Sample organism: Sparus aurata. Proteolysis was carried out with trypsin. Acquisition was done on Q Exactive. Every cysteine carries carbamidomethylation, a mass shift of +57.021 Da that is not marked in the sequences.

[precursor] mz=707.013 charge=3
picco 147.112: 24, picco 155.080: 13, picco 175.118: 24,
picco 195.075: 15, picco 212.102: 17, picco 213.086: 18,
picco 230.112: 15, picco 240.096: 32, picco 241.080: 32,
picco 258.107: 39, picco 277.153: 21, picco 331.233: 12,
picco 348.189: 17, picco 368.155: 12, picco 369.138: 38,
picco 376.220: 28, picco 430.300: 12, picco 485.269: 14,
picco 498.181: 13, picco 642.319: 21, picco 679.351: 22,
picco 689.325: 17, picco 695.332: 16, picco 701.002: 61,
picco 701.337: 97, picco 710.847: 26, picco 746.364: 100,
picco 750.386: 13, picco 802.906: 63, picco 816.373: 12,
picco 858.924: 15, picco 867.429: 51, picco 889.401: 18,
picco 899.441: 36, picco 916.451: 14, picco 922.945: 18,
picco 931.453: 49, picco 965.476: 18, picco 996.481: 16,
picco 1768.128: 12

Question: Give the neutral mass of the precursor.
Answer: It comes to 2118.017 Da, via (m/z − 1.00728) × 3.

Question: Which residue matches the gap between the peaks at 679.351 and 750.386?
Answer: Between the peaks lies a gap of 71.035, matching alanine (A), for which the residue mass is 71.037.

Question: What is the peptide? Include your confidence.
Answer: QEQEIASRPDNTAFTQQR, firm

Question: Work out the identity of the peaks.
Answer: 746.364: y13++ | 701.337: parent-NH3+++ | 802.906: y14++ | 701.002: parent-H2O+++ | 867.429: y15++ | 931.453: y16++ | 258.107: b2 | 369.138: b3-NH3 | 241.080: b2-NH3 | 240.096: b2-H2O | 710.847: y12++ | 175.118: y1 | 679.351: y5 | 213.086: internal-PD | 922.945: y16-NH3++ | 965.476: y8 | 230.112: a2 | 750.386: y6 | 498.181: b4-NH3 | 368.155: b3-H2O

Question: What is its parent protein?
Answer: Cell cycle control protein (TMEM30B, A0A671V5F8), residues 4 to 21.